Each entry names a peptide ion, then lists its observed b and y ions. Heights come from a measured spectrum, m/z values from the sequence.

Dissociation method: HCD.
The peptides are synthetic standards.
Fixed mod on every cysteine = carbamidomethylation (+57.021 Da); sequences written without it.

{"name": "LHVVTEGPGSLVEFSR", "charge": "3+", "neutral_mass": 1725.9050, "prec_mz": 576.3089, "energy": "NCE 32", "mz": [175.119,251.150,262.151,319.169,350.219,368.703,409.219,417.229,445.740,449.287,489.256,496.264,524.775,538.262,550.335,637.330,679.377,736.399,750.414,837.446,890.473,894.468,977.505,991.521,1048.542,1090.589], "relInt": [7,24,5,2,26,2,27,2,5,15,6,11,2,71,7,100,11,34,25,18,7,23,13,3,2,5], "assignment": ["y1","b2","y2","y5++","b3","b7++","y3","b8++","b9++","b4","b10++","y9++","y10++","y4","b5","y5","b6","b7","y6","y7","b9","y8","b10","y9","y10","b11"]}

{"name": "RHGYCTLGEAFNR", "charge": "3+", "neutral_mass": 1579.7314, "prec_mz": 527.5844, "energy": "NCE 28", "mz": [175.119,257.630,289.162,294.167,337.645,351.189,388.169,403.711,436.230,444.711,473.222,507.267,514.252,537.743,573.261,636.310,674.283,693.331,775.330,806.416,888.414,907.463,945.436], "relInt": [3,3,4,3,14,3,25,2,12,6,7,26,11,8,3,16,7,100,27,17,6,8,3], "assignment": ["y1","b4++","y2","b2","b5++","b3","b6++","y7++","y3","b7++","b8++","y4","b4","b9++","b10++","y5","b5","y6","b6","y7","b7","y8","b8"]}

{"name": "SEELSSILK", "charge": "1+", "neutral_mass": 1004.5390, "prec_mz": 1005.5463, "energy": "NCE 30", "mz": [147.113,217.082,260.197,346.124,373.281,459.209,460.313,546.241,547.345,633.273,660.429,746.357,789.472], "relInt": [18,35,44,93,37,100,52,28,64,35,28,25,19], "assignment": ["y1","b2","y2","b3","y3","b4","y4","b5","y5","b6","y6","b7","y7"]}

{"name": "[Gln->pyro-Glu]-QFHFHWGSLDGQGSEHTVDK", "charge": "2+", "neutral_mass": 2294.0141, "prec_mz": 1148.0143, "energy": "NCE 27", "mz": [147.113,262.140,361.208,396.167,462.256,543.235,599.315,680.294,728.357,872.411,876.900,917.390,923.395,950.435,967.914,1010.427,1017.448,1018.964,1057.491,1074.962,1123.511,1172.518,1238.538,1285.602,1372.634,1423.618,1429.655,1615.735,1696.714,1752.794], "relInt": [5,7,9,46,22,40,27,74,7,20,18,11,11,19,28,7,32,11,62,100,8,14,63,8,12,11,43,33,11,15], "assignment": ["y1","y2","y3","b3","y4","b4","y5","b5","y6","y8","y16++","b16++","b7","y17++","b17++","b8","b18++","y18++","y10","b19++","b9","y11","b10","y12","y13","b12","y14","y15","b15","y16"]}

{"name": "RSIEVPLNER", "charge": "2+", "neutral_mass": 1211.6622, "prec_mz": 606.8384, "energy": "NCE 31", "mz": [175.119,244.140,304.162,341.698,486.267,585.336,628.341,727.410,795.472,856.452,909.515,969.536,1038.558,1056.568], "relInt": [92,8,8,8,58,100,38,46,21,8,21,21,58,58], "assignment": ["y1","b2","y2","b6++","b4","b5","y5","y6","b7","y7","b8","y8","b9","y9"]}

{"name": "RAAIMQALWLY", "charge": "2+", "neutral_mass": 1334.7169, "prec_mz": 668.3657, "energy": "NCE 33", "mz": [182.081,295.165,336.187,371.705,412.267,428.247,521.287,543.307,577.829,671.366,742.403,855.487,1041.566,1154.650], "relInt": [20,15,10,20,5,4,33,3,5,10,38,100,64,6], "assignment": ["y1","y2","b6++","b7++","b4","b8++","b9++","b5","b10++","b6","b7","b8","b9","b10"]}

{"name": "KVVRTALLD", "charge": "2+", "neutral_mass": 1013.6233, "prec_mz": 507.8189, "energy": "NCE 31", "mz": [134.045,228.171,247.129,327.239,328.216,360.213,384.758,441.300,483.340,584.388,655.425,688.399,768.509,787.467,881.593,886.536], "relInt": [20,5,49,1,16,2,86,55,7,2,20,7,100,55,11,41], "assignment": ["y1","b2","y2","b3","b6++","y3","b7++","b8++","b4","b5","b6","y6","b7","y7","b8","y8"]}

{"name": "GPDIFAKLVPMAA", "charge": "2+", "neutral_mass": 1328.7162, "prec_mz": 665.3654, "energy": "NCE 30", "mz": [155.081,161.092,270.108,292.133,383.193,389.185,474.273,488.254,519.803,530.261,585.323,601.298,636.855,800.470,842.477,941.545,947.538,1060.622,1169.639], "relInt": [11,28,63,11,14,100,14,6,8,7,5,7,10,13,31,78,99,5,16], "assignment": ["b2","y2","b3","y3","b4","y4","y9++","y5","b10++","b5","b11++","b6","y12++","y8","b8","b9","y9","y10","b11"]}

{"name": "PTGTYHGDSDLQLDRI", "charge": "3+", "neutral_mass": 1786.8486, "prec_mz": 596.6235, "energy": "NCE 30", "mz": [132.102,199.108,288.203,329.153,357.664,403.230,415.177,458.693,516.207,516.314,520.240,572.749,634.815,636.778,644.373,716.347,757.457,766.871,795.381,845.905,872.484,959.516,1031.406,1074.543,1131.564,1144.491,1268.623], "relInt": [8,20,17,13,8,22,20,7,52,47,5,6,32,7,42,11,29,5,64,100,10,14,15,8,36,8,5], "assignment": ["y1","b2","y2","b6++","b7++","y3","b8++","b9++","b10++","y4","b5","b11++","y11++","b12++","y5","y12++","y6","y13++","y14++","y15++","y7","y8","b10","y9","y10","b11","y11"]}

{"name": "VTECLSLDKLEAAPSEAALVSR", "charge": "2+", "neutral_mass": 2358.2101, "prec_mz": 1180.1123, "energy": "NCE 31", "mz": [175.119,201.123,262.151,330.166,361.219,474.303,490.197,545.341,603.281,616.378,690.313,721.404,745.420,778.918,803.397,832.452,835.460,878.976,918.424,929.505,935.518,1000.542,1015.533,1046.519,1071.579,1080.054,1130.578,1159.603,1200.622,1288.645,1313.706,1359.682,1430.720,1441.801,1556.828,1669.912,1743.847,1756.944,1870.028], "relInt": [13,7,11,4,9,9,19,6,9,17,8,7,3,3,5,4,2,5,12,100,2,48,7,6,52,7,8,22,66,17,52,8,14,28,32,10,3,15,2], "assignment": ["y1","b2","y2","b3","y3","y4","b4","y5","b5","y6","b6","y14++","y7","y15++","b7","y8","y16++","y17++","b8","y9","y18++","y10","y19++","b9","y11","y20++","y21++","b10","y12","b11","y13","b12","b13","y14","y15","y16","b16","y17","y18"]}